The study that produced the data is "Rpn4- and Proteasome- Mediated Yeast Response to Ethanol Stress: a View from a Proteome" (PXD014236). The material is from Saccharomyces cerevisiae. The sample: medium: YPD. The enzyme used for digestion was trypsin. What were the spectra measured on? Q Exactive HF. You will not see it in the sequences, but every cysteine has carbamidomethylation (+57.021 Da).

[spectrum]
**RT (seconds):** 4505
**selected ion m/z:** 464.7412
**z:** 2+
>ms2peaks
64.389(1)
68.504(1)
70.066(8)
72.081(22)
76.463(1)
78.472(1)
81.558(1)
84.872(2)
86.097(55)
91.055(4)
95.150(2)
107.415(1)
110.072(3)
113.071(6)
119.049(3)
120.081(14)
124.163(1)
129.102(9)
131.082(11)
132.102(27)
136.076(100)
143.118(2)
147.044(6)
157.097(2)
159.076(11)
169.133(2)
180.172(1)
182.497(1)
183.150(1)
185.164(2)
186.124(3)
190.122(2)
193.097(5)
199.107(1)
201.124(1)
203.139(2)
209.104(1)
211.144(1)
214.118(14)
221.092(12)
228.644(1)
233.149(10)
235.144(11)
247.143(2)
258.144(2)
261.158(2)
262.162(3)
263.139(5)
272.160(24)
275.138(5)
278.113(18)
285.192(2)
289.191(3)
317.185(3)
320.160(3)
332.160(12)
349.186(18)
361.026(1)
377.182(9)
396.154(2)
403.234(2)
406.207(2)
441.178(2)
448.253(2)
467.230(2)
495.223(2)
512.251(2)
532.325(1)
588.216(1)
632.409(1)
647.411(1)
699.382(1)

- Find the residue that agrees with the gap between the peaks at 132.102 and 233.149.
  That is a gap of 101.047, so it matches threonine (T) (residue mass 101.048).

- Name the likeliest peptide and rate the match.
  YGGVYVGTL (0.95)

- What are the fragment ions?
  {"immonium Y": 136.076, "immonium L/I": 86.097, "y1": 132.102, "y3-H2O": 272.160, "immonium V": 72.081, "a4": 349.186, "b3": 278.113, "internal GGV": 214.118, "b2": 221.092, "internal GT-CO": 131.082, "internal GT": 159.076, "internal VY-CO": 235.144, "y2": 233.149, "internal GV-CO": 129.102, "b4": 377.182, "internal VY": 263.139, "a2": 193.097, "internal GVY": 320.160, "internal VGT": 258.144, "internal GV": 157.097}

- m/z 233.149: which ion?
  The peak at m/z 233.149 is the ion y2, which here means the last 2 residues (TL), charge 1+.

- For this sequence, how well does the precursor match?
  The calculated value is m/z 464.7424, and the resulting error is -2.5 ppm.

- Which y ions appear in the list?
  y1 and y2.

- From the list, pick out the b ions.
  b2, b3 and b4.